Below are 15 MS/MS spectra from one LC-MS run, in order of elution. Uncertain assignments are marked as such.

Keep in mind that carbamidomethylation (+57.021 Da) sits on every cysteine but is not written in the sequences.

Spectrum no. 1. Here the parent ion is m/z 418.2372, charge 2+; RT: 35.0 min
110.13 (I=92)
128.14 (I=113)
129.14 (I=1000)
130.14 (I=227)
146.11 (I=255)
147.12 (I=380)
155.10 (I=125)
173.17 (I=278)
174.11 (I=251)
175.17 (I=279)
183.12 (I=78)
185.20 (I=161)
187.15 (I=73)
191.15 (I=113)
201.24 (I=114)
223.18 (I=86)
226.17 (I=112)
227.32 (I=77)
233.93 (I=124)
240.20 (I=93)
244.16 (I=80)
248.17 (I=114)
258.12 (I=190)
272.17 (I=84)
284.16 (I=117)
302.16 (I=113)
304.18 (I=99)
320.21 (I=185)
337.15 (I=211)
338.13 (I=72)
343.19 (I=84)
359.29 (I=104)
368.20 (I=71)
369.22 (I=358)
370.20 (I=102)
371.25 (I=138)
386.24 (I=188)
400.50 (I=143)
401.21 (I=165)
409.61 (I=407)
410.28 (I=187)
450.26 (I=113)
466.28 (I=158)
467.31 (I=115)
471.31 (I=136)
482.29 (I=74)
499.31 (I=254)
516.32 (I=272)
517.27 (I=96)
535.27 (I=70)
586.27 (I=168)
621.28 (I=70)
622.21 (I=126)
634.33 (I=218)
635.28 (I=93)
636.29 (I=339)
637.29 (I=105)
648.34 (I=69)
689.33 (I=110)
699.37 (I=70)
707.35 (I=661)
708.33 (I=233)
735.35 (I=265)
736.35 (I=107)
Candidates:
1. KAGEIW[Trp->Kynurenin]K (probable)
Formula: C38H62N10O11
Precursor error: -0.1 ppm
Intensity explained: 39%
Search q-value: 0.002
Identified fragments:
129.14: y1-H2O
147.12: y1
183.12: b2-NH3
240.20: b3-NH3
337.15: y2
368.20: b4-H2O
386.24: b4
409.61: precursor-H2O(2+)
450.26: y3
482.29: b5-NH3
499.31: b5
636.29: y5
637.29: y5 13C
689.33: b6
707.35: y6
708.33: y6 13C

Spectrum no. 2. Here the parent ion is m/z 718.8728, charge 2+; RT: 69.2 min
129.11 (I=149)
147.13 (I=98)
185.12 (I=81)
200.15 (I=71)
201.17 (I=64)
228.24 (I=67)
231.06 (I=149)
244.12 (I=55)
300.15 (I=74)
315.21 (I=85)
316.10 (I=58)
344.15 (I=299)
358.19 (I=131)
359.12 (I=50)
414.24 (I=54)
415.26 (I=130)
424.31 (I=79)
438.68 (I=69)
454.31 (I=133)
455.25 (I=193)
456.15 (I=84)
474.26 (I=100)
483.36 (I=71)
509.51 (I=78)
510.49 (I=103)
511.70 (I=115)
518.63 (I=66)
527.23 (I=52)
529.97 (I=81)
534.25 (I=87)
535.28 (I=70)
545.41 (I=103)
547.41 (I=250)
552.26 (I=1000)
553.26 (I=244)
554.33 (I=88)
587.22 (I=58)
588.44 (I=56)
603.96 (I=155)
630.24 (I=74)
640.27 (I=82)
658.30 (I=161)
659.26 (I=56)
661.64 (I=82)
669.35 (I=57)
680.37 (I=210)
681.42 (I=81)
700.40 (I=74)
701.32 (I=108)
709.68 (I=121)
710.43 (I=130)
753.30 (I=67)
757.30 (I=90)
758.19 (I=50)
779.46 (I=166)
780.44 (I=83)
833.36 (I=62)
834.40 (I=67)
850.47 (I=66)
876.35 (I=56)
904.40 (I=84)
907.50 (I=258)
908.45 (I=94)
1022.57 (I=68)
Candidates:
1. DDIADGAVKPPPNK (secure)
Formula: C62H101N17O22
Precursor error: +0.2 ppm
Intensity explained: 67%
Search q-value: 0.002
Identified fragments:
129.11: y1-H2O
147.13: y1
231.06: b2
244.12: y2-NH3
344.15: b3
358.19: y3
415.26: b4
454.31: y9(2+)
455.25: y4
511.70: y10(2+)
534.25: y5-H2O
547.41: y11(2+)
552.26: y5
553.26: y5 13C
587.22: b6
603.96: y12(2+)
630.24: a7
640.27: b7-H2O
658.30: b7
659.26: b7 13C
661.64: y13(2+)
680.37: y6
681.42: y6 13C
709.68: precursor-H2O(2+)
757.30: b8
758.19: b8 13C
779.46: y7
780.44: y7 13C
850.47: y8
907.50: y9
908.45: y9 13C
1022.57: y10

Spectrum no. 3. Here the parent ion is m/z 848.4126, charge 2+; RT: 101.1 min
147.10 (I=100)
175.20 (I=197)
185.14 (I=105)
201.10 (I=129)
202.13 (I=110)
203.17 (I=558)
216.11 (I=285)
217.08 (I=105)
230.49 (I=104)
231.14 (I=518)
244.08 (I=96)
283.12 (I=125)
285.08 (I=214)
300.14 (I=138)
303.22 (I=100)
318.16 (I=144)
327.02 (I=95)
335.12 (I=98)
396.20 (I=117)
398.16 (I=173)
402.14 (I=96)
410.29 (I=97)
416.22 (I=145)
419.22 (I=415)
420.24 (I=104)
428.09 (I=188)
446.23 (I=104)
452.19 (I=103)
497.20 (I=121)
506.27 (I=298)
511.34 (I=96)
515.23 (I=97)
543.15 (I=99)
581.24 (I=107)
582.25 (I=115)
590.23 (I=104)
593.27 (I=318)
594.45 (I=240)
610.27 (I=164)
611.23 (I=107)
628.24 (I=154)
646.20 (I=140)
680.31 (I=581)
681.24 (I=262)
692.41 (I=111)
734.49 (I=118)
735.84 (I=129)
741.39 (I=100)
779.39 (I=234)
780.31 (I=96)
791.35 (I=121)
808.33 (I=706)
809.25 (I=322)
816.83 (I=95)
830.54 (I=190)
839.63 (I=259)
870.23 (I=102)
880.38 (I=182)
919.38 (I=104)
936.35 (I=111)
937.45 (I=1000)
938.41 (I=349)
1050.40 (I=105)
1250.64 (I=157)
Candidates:
1. TESQSLLQ[Deamidated]QSSSPFR (favoured)
2. TESQSLLQQ[Deamidated]SSSPFR (outside chance)
Localization is not certain.
Identified fragments (first sequence):
175.20: y1
203.17: a2
231.14: b2
300.14: b3-H2O
318.16: b3
419.22: y3
420.24: y3 13C
428.09: b4-H2O
446.23: b4
506.27: y4
515.23: b5-H2O
582.25: y10(2+)
593.27: y5
628.24: b6-H2O
646.20: b6
680.31: y6
681.24: y6 13C
741.39: b7-H2O
791.35: y7-NH3
808.33: y7
809.25: y7 13C
839.63: precursor-H2O(2+)
919.38: y8-H2O
937.45: y8
938.41: y8 13C
1050.40: y9
1250.64: y11

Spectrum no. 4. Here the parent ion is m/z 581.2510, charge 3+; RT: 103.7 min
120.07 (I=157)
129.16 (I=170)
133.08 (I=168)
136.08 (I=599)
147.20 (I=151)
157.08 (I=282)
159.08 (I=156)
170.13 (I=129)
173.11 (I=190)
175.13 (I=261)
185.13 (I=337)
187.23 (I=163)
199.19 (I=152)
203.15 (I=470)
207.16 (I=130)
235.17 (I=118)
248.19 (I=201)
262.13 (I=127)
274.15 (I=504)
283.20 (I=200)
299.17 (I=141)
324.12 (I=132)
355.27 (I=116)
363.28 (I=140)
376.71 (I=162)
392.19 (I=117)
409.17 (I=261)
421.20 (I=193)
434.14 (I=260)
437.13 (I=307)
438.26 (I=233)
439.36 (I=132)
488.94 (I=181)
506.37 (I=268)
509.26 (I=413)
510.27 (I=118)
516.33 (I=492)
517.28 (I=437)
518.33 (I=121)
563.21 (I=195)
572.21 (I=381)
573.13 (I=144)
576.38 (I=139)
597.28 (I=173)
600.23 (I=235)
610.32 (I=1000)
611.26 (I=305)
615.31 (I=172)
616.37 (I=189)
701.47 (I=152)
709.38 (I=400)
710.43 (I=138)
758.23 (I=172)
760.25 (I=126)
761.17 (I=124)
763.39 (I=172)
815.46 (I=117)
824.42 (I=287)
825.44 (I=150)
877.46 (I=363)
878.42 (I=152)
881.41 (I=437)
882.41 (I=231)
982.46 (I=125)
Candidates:
1. SDAYYCTGDVTAW[Trp->Kynurenin]TK (probable)
Formula: C75H108N18O28S
Precursor error: +0.6 ppm
Intensity explained: 53%
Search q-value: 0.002
Identified fragments:
136.08: Y immonium
147.20: y1
175.13: a2
185.13: b2-H2O
203.15: b2
248.19: y2
274.15: b3
355.27: y6(2+)
409.17: a4
421.20: y3-NH3
437.13: b4
438.26: y3
509.26: y4
510.27: y4 13C
572.21: y10(2+) or a5
600.23: b5
610.32: y5
611.26: y5 13C
709.38: y6
710.43: y6 13C
760.25: b6
824.42: y7
825.44: y7 13C
881.41: y8
882.41: y8 13C
982.46: y9

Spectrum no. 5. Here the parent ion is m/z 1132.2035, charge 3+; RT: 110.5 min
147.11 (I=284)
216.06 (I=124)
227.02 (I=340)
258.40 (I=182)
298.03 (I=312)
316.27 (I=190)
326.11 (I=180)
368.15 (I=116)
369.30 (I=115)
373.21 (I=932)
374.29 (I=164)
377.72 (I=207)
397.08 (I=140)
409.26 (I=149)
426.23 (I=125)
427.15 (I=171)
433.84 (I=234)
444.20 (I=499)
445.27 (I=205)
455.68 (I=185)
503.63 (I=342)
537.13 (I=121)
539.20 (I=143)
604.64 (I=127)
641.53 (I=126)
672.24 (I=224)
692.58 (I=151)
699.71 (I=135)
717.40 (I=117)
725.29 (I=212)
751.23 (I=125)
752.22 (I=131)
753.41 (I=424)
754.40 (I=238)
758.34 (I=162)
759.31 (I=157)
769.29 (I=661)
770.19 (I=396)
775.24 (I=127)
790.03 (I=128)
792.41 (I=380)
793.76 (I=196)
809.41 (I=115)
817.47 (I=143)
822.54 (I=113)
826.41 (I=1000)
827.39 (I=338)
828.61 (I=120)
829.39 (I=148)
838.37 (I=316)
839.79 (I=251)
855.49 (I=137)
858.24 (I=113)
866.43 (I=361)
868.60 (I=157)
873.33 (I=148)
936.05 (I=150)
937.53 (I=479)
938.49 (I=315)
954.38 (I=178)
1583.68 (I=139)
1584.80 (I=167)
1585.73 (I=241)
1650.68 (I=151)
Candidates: no reliable match

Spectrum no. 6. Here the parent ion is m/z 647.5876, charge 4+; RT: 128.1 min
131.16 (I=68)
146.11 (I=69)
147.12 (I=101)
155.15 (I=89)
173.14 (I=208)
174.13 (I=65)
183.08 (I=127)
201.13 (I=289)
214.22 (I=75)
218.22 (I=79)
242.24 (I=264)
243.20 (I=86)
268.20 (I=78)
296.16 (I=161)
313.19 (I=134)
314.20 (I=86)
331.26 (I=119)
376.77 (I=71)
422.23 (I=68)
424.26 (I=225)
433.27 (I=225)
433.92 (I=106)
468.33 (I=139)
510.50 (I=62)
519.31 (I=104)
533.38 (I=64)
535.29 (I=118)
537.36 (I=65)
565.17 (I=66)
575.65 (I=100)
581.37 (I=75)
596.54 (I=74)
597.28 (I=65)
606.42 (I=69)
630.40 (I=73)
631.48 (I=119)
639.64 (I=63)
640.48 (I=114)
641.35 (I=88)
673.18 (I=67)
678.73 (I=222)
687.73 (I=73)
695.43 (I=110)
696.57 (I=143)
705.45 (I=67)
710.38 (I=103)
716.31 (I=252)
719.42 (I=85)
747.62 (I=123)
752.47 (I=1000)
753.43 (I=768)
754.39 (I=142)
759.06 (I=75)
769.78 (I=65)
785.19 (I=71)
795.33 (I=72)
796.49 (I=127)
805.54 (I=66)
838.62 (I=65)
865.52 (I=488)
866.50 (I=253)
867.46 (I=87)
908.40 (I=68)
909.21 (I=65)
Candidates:
1. EALQINQDHPDAW[Trp->Kynurenin]SLIGNLHLAK (favoured)
Identified fragments:
147.12: y1
173.14: a2
183.08: b2-H2O
201.13: b2
218.22: y2
296.16: b3-H2O
313.19: y3-H2O
331.26: y3
376.77: y7(2+)
424.26: b4-H2O
433.27: y8(2+)
468.33: y4
533.38: y10(2+)
537.36: b5-H2O
581.37: y5
631.48: b11(2+)
640.48: y17(3+)
695.43: y6
716.31: y19(3+)
752.47: y7
796.49: b14-H2O(2+) or y21(3+)
805.54: b14(2+)
838.62: y15(2+)
865.52: y8
866.50: y8 13C

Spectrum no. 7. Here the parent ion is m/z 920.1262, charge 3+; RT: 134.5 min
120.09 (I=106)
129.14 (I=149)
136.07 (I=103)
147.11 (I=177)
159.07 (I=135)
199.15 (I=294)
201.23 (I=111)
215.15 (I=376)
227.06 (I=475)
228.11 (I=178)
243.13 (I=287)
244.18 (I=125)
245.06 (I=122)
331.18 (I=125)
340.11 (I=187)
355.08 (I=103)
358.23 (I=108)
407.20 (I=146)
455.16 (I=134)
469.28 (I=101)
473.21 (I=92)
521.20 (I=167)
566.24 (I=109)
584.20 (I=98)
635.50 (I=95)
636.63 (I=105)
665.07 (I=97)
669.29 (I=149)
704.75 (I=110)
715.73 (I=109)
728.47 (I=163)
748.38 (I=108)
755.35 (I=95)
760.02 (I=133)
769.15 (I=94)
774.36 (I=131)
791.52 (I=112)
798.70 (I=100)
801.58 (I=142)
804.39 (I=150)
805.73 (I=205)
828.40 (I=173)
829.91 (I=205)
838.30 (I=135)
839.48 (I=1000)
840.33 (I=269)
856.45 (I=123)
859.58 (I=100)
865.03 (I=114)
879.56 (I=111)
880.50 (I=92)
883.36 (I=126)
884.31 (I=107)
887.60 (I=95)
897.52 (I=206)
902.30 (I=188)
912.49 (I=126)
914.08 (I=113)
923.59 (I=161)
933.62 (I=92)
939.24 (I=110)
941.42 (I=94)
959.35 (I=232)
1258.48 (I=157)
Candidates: unknown

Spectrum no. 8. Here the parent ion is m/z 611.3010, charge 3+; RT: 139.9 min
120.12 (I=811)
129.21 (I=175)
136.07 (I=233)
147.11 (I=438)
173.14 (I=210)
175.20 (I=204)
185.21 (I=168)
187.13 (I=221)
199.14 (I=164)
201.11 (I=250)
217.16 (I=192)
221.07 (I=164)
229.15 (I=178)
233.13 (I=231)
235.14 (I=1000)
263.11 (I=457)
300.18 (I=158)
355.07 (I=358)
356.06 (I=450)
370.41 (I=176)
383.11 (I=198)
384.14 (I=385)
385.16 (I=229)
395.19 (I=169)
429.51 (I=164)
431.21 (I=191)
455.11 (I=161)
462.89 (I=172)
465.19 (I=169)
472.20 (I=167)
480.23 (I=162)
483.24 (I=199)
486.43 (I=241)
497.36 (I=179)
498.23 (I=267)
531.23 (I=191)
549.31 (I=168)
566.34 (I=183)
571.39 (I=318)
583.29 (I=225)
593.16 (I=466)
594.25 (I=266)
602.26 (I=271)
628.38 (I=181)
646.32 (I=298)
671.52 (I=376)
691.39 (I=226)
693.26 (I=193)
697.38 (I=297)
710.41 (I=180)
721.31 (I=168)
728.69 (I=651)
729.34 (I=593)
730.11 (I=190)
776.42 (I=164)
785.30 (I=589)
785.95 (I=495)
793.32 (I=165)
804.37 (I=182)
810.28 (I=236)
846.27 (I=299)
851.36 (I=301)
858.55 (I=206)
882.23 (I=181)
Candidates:
1. DFIDSLGLLHEQ[Deamidated]NMAK (uncertain)
2. DFIDSLGLLHEQN[Deamidated]MAK (uncertain)
Localization is not certain.
Identified fragments (first sequence):
120.12: F immonium
147.11: y1
201.11: y2-NH3
235.14: a2
263.11: b2
431.21: b8(2+)
486.43: y8(2+) or y13(3+)
571.39: y10(2+)
671.52: y12(2+)
691.39: b6
721.31: y6
728.69: y13(2+)
785.30: y14(2+)
858.55: y7

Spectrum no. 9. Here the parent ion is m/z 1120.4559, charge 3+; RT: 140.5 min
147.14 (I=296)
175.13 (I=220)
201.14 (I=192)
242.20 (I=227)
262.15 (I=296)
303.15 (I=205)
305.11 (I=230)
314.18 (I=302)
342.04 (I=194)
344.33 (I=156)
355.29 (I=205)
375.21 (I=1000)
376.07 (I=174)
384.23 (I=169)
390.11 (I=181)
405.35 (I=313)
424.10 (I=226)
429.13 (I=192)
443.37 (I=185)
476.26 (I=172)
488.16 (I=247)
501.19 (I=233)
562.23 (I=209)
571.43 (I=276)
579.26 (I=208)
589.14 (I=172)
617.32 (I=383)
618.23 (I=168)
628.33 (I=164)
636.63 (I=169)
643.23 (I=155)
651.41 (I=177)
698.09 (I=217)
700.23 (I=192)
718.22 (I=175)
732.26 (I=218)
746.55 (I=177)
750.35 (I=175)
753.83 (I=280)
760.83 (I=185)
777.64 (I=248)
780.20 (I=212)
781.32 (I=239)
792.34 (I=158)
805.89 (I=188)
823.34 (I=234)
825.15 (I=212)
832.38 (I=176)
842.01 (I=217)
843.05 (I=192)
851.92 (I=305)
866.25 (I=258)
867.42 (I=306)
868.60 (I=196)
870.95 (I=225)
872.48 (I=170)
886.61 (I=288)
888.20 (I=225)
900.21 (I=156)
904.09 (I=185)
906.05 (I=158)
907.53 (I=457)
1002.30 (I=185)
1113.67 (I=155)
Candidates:
1. EALQFEIDDSSPSM[Oxidation]SGCCGEDCSYEILSR picked at isotope +1 (secure)
Formula: C135H208N36O56S4
Intensity explained: 25%
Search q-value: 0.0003
Identified fragments:
175.13: y1
201.14: b2
262.15: y2
314.18: b3
375.21: y3
376.07: y3 13C
488.16: y4
617.32: y5
618.23: y5 13C
718.22: b6
867.42: y7
868.60: y7 13C

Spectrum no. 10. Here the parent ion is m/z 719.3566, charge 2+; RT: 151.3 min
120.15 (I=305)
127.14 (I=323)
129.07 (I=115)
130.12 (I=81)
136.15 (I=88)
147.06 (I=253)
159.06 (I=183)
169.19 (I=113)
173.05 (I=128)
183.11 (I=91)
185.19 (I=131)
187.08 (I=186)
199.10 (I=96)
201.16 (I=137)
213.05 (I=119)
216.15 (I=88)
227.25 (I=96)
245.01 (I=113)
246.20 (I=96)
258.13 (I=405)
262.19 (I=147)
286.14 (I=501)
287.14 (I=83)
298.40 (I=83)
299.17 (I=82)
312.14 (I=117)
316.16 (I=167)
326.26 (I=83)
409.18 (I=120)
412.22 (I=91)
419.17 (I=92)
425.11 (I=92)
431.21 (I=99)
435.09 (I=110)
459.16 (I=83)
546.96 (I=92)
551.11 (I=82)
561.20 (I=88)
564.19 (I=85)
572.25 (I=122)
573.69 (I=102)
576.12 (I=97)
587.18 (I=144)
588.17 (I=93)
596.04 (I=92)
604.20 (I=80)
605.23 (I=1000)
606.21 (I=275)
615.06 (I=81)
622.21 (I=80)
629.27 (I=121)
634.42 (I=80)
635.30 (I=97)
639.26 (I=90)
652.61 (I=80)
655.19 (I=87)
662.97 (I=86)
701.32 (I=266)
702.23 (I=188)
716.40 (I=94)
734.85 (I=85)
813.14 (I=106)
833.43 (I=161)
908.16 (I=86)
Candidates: no confident match

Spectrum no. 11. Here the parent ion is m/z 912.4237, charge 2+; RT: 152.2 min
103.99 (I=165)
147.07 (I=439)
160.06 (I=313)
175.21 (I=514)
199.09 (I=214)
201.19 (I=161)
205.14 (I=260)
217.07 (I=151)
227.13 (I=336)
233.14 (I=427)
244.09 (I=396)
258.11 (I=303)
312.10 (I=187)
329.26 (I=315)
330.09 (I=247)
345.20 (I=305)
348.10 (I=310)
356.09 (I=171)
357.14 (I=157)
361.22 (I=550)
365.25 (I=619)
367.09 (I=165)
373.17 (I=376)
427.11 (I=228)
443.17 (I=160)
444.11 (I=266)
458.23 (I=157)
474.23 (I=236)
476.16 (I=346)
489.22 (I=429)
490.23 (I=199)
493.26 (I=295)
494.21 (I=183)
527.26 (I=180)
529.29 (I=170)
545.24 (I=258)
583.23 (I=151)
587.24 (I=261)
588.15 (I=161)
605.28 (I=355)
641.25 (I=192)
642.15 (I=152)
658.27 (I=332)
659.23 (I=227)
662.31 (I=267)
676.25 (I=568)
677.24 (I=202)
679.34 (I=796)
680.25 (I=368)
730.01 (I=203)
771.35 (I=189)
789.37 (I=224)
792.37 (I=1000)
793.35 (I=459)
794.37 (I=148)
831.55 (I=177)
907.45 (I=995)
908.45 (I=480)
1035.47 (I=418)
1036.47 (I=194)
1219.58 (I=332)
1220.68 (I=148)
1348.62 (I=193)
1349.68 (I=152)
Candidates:
1. MTDQEAIQDLW[Trp->Kynurenin]QWR (uncertain)
2. MTDQEAIQDLWQW[Trp->Kynurenin]R (outside chance)
Localization is not certain.
Identified fragments (first sequence):
175.21: y1
205.14: a2
233.14: b2
348.10: b3
361.22: y2
458.23: b4-H2O
476.16: b4
489.22: y3
587.24: b5-H2O
605.28: b5
658.27: b6-H2O
662.31: y4-NH3
676.25: b6
677.24: b6 13C
679.34: y4
680.25: y4 13C
730.01: y11-H2O(2+)
771.35: b7-H2O
789.37: b7
792.37: y5
793.35: y5 13C
907.45: y6
908.45: y6 13C
1035.47: y7
1036.47: y7 13C
1219.58: y9
1220.68: y9 13C
1348.62: y10
1349.68: y10 13C

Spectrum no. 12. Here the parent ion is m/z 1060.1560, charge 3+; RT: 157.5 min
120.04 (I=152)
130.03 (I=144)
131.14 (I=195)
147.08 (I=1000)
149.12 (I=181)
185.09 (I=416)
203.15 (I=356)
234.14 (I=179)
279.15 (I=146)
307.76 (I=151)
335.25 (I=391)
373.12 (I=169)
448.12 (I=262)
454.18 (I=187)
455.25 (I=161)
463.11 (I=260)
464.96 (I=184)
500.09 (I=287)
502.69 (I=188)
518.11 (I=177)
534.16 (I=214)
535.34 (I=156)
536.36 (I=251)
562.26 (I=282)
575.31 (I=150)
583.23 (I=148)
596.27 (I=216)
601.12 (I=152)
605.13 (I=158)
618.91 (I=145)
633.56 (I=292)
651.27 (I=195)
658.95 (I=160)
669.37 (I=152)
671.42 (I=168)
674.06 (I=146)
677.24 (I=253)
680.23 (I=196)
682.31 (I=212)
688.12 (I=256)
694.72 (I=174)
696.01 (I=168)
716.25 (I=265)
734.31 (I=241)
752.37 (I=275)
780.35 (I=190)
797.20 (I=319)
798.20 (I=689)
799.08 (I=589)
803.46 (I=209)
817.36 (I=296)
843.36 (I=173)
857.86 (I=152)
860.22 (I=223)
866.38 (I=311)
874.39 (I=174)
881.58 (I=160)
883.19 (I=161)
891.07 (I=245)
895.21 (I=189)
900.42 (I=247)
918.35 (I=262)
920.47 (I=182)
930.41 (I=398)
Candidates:
1. FGN[Deamidated]SEFDPPGPNVATTTVSDDVSM[Oxidation]TFITSK (uncertain)
2. FGNSEFDPPGPNVATTTVSDDVSM[Oxidation]TFITSK picked at isotope +1 (outside chance)
3. FGNSEFDPPGPN[Deamidated]VATTTVSDDVSM[Oxidation]TFITSK (outside chance)
Identified fragments (first sequence):
120.04: F immonium
130.03: y1-NH3
147.08: y1
234.14: y2
335.25: y3
448.12: y4
518.11: b5-H2O
536.36: b5
780.35: b7-H2O
798.20: b7
843.36: y7
895.21: b8
930.41: y8

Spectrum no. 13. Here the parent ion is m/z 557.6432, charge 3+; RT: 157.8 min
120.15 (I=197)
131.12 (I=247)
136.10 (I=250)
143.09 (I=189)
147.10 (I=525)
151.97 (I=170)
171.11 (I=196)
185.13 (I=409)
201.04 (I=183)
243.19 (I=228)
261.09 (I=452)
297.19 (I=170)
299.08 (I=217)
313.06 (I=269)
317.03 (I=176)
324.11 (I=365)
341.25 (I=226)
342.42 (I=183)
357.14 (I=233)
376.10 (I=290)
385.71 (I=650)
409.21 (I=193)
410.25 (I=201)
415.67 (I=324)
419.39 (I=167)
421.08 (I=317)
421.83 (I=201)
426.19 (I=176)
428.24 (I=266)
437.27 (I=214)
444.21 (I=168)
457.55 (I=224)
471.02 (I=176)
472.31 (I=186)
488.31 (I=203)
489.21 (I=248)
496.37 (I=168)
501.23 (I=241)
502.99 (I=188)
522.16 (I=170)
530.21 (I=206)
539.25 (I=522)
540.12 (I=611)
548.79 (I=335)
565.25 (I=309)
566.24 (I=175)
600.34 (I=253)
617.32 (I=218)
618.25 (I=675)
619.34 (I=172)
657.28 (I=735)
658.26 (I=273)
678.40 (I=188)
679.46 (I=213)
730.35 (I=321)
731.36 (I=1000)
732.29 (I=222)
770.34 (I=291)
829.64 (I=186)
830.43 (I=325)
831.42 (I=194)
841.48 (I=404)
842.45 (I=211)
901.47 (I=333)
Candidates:
1. CVGALVGLAVLELN[Deamidated]NK (probable)
2. CVGALVGLAVLELNN[Deamidated]K (outside chance)
Localization is not certain.
Formula: C73H127N19O23S
Precursor error: +0.3 ppm
Intensity explained: 49%
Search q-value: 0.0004
Identified fragments (first sequence):
147.10: y1
261.09: y2
299.08: b3-H2O
317.03: b3
376.10: y3
385.71: b8(2+)
415.67: y7(2+)
421.08: b9(2+)
471.02: b10(2+)
489.21: y4
501.23: b5
600.34: b6 or y5-H2O
618.25: y5
619.34: y5 13C
657.28: b7
658.26: b7 13C
678.40: y13(2+)
731.36: y6
732.29: y6 13C
770.34: b8
830.43: y7
831.42: y7 13C
841.48: b9
842.45: b9 13C
901.47: y8

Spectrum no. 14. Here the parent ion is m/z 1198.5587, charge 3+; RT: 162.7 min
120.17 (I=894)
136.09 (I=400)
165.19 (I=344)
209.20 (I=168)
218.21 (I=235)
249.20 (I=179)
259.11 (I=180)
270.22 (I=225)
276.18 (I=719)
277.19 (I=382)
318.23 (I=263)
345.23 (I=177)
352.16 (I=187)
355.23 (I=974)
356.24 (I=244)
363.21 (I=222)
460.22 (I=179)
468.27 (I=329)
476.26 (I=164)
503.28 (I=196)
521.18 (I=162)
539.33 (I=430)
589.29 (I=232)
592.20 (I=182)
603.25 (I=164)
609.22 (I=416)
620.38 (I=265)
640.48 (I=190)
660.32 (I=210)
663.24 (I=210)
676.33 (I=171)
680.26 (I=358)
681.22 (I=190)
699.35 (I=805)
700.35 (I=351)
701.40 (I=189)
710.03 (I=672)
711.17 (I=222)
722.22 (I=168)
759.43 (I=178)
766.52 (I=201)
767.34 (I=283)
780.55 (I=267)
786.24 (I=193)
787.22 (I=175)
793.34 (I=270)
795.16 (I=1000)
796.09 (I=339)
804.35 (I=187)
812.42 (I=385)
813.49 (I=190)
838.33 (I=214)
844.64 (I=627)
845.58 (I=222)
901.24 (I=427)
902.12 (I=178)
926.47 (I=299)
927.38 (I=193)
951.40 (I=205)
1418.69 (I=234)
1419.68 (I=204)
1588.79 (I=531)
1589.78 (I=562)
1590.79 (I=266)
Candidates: no peptide assigned

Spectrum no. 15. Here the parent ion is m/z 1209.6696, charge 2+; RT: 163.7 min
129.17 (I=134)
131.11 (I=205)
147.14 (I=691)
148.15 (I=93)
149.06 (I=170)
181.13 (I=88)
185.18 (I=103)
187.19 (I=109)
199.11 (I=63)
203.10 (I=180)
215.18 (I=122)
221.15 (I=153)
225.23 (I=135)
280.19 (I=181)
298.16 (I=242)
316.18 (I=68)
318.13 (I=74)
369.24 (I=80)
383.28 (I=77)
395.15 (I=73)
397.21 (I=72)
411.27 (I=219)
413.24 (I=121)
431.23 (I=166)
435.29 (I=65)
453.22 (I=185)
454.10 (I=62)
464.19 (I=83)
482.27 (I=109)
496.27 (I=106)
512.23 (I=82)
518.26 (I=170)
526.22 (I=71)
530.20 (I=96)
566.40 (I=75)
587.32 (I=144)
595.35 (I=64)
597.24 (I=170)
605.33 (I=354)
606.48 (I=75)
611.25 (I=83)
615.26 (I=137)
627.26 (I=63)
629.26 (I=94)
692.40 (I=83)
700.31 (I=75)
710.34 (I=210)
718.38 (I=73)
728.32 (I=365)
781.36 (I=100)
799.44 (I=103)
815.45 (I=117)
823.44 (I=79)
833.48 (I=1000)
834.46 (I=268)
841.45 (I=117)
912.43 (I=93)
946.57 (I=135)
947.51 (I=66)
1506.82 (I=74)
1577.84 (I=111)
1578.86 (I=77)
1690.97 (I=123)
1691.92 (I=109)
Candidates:
1. ITTDPTVLATTLNMLPGLIHSPL (secure)
Formula: C109H184N26O33S
Precursor error: +0.3 ppm
Intensity explained: 49%
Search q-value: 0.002
Identified fragments:
187.19: a2
215.18: b2
298.16: b3-H2O or y3-H2O
413.24: b4-H2O
431.23: b4
435.29: y4-H2O
453.22: y4
454.10: y4 13C
566.40: y5
587.32: y11-H2O(2+)
611.25: b6-H2O
629.26: b6
700.31: a7
710.34: b7-H2O
718.38: y7-H2O
728.32: b7
815.45: y8-H2O
823.44: b8-H2O
833.48: y8
834.46: y8 13C
841.45: b8
912.43: b9
946.57: y9
947.51: y9 13C
1506.82: y14
1577.84: y15
1578.86: y15 13C
1690.97: y16
1691.92: y16 13C

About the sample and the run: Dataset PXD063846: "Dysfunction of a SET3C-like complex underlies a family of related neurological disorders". Sample: Mus musculus. Enzyme used for proteolysis: trypsin. Fragmentation: HCD. Fragments were measured at unit resolution, so match them within 0.5 m/z.